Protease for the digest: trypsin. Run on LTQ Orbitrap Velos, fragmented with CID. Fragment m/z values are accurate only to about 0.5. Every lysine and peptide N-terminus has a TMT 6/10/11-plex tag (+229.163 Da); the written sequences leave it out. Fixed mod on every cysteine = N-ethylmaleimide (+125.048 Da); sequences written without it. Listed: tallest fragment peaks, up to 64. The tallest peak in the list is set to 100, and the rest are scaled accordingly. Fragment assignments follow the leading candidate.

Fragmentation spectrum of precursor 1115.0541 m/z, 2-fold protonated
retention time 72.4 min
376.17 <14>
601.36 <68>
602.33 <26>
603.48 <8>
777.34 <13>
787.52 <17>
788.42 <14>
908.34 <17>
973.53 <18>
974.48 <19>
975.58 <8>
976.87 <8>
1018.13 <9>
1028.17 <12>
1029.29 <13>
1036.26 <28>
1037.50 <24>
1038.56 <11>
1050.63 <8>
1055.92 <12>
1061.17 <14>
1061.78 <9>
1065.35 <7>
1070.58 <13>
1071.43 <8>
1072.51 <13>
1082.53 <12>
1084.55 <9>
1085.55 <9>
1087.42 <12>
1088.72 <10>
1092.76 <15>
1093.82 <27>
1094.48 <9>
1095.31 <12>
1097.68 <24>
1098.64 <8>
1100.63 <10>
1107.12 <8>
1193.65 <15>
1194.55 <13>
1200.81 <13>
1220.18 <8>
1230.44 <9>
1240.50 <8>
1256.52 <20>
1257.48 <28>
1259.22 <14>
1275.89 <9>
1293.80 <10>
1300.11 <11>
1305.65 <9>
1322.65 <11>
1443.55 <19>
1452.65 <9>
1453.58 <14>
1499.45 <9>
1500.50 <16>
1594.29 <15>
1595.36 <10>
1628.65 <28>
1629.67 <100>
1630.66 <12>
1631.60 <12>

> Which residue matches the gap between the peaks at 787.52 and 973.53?
The peaks are 186.01 apart, matching tryptophan (W) with residue mass 186.08.

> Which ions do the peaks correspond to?
376.17 y1; 601.36 y3; 602.33 y3 13C; 777.34 b4; 787.52 y5; 908.34 b5; 973.53 y6; 1036.26 b6; 1065.35 a7; 1193.65 y8; 1194.55 y8 13C; 1256.52 b8; 1452.65 y10; 1499.45 b10; 1628.65 b11

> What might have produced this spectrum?
1. GYCVMQGYWGEPQK | confident, 99%

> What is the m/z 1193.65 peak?
At m/z 1193.65 the ion is y8, which denotes the last 8 residues (GYWGEPQK), charge 1+.

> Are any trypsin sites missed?
Zero missed sites.

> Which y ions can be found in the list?
y1, y3, y5, y6, y8 and y10.

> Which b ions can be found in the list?
b4, b5, b6, b8, b10 and b11.